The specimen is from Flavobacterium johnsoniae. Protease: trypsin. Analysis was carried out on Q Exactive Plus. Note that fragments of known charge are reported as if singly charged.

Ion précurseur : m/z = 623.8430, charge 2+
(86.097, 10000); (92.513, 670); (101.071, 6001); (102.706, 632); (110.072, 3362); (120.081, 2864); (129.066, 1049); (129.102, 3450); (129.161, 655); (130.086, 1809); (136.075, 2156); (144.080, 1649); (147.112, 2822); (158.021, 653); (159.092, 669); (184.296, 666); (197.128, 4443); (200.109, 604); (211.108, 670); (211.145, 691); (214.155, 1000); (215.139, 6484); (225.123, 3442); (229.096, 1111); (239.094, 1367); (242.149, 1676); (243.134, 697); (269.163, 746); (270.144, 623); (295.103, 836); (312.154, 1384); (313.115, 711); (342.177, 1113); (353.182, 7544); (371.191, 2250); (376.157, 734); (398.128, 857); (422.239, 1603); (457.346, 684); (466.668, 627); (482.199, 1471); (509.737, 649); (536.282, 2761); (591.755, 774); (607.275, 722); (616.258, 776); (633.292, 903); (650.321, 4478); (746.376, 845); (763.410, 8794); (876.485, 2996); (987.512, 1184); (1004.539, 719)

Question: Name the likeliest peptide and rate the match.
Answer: ELQILNNFQK
Conf.: 99%

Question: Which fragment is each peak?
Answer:
y(1): 147.11
y(3): 422.24
y(4): 536.28
y(5): 650.32
y(6): 763.41
y(7): 876.49
y(8): 1004.54
b(2): 243.13
b(3): 371.19
y(1)-H2O: 129.10
y(1)-NH3: 130.09
y(5)-NH3: 633.29
y(6)-NH3: 746.38
y(8)-NH3: 987.51
b(2)-H2O: 225.12
b(3)-H2O: 353.18
a(2): 215.14
int LQ-CO: 214.16
int LQ: 242.15
int LNN: 342.18
int NNF: 376.16
imm(L/I): 86.10
imm(Q): 101.07
imm(F): 120.08